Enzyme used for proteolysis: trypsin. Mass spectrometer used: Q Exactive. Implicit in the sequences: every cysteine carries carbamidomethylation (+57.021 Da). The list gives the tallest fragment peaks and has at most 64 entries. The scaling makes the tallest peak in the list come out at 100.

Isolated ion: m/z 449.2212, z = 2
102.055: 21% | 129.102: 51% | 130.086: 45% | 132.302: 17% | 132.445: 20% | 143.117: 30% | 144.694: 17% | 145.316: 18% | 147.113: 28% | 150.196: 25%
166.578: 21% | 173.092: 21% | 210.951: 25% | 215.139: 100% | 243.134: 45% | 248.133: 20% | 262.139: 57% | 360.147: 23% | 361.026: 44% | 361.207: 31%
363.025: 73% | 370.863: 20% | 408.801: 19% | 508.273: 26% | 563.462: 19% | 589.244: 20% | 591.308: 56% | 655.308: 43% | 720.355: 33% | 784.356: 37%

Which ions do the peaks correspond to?
y1+: 147.113
y2+: 262.139
y3+: 361.207
y4+: 508.273
y5+: 655.308
y6+: 784.356
b2+: 243.134
y1-H2O+: 129.102
y1-NH3+: 130.086
y5-CH4SO+: 591.308
y6-CH4SO+: 720.355
a2+: 215.139
imm(E): 102.055

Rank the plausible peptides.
{"LEM(+15.99)FVDK": 0.99}

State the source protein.
Multicopper oxidase LPR2 (LPR2, Q949X9, Arabidopsis thaliana), residues 42 to 48 (other genes whose proteins hold it: 6).

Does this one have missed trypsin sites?
Zero.

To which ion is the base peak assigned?
The peak at m/z 215.139 is a2+: the first 2 residues (LE), charge 1+, minus CO.

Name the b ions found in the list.
b2.